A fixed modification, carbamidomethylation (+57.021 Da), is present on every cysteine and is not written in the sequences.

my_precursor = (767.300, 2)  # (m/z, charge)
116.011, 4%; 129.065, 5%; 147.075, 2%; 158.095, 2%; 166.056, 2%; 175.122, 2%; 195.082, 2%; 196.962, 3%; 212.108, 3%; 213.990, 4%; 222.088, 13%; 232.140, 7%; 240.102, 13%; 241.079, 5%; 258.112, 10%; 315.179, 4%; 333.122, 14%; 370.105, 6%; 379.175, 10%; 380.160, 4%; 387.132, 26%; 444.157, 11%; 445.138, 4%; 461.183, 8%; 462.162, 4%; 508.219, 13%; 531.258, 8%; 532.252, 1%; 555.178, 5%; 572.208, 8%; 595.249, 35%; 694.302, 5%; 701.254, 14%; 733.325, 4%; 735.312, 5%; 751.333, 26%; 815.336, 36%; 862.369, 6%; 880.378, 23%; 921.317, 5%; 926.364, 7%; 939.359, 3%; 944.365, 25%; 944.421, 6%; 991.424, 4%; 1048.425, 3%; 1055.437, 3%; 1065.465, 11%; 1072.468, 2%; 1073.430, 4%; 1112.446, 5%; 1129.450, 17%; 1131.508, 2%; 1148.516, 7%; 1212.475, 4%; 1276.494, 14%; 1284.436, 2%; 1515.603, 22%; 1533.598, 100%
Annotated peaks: p = 1533.598 | y7 = 815.336 | y5 = 595.249 | y7-CH4SO = 751.333 | b3-H2O = 387.132 | y8 = 944.365 | y8-CH4SO = 880.378 | y10 = 1129.450 | b6-H2O = 701.254 | internal QM[Oxidation]G = 333.122 | y11 = 1276.494 | y4 = 508.219 | b2-H2O = 240.102 | y10-CH4SO = 1065.465 | b4-H2O = 444.157 | y3 = 379.175 | b2 = 258.112 | internal QM[Oxidation]GQ = 461.183 | b5-H2O = 572.208 | y2 = 232.140 | y8-H2O = 926.364 | b2-NH3 = 241.079 | y10-NH3 = 1112.446 | y3-CH4SO = 315.179 | b4-NH3 = 445.138 | b4 = 462.162 | b8 = 939.359 | y1 = 175.122 | y1-NH3 = 158.095 | b11-H2O = 1284.436
Possible identities:
  EQM[Oxidation]GQEGYSEM[Oxidation]GR	0.99
Monoisotopic mass: 1532.5872 Da
Share of listed intensity explained: 76%
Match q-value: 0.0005
Measured neutral mass: 1532.585 Da

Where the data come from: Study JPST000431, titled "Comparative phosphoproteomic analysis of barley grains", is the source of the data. Sample conditions: organism: Hordeum vulgare; material: seed embryo; extract: phosphopeptide enrichment (HAMMOC). Digestion was done with trypsin. Analysis was carried out on TripleTOF 5600.